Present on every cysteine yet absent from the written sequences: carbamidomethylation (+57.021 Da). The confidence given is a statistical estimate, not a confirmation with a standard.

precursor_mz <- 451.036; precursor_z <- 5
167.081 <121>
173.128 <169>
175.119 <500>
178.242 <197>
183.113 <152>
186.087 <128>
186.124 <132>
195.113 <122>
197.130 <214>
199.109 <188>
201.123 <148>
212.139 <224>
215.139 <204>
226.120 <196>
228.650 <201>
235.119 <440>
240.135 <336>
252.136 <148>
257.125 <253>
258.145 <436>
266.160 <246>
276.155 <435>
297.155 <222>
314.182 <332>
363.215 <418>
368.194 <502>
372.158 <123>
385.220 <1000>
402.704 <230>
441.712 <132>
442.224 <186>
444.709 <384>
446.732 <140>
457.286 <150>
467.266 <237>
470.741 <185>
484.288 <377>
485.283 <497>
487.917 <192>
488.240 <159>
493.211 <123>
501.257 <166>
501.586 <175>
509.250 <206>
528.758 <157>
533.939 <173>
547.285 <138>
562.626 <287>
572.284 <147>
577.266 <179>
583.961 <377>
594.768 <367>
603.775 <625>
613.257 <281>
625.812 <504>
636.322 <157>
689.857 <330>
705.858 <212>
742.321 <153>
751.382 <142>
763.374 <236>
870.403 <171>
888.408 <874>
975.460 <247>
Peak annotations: 186.124 = b2, 257.125 = internal-GQA, 258.145 = y2-H2O, 276.155 = y2, 297.155 = b3-NH3, 314.182 = b3, 363.215 = internal-KPH, 368.194 = b4-NH3, 385.220 = b4, 444.709 = y7++, 467.266 = b5-NH3, 484.288 = b5, 509.250 = y12+++, 613.257 = internal-PDRED, 625.812 = y10++, 689.857 = y11++, 763.374 = y12++, 870.403 = y7-H2O, 888.408 = y7
Match: KGQAVELM[+15.9949]KPHKPDREDEK
Estimated confidence: very high
Other possibilities: nothing close
Modifications: oxidation on M8
Chemical formula: C95H159N29O32S
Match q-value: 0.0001
Taxon: Mus musculus
Precursor neutral mass: 2250.144 Da
Order not fixed by the main ion series: K1-G2, E6-L7, P10-K12, P13-D17, E18-K19

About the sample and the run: Taxon: Mus musculus. Sample details: strain: C57; material: sensorimotor cortex homogenate; treatment: alpha-synuclein preformed fibrils; time: 3 months post-injection; extract: phosphopeptide enrichment (PolyMAC). Cleaved with trypsin. Instrument: Orbitrap Fusion Lumos; fragmentation: HCD.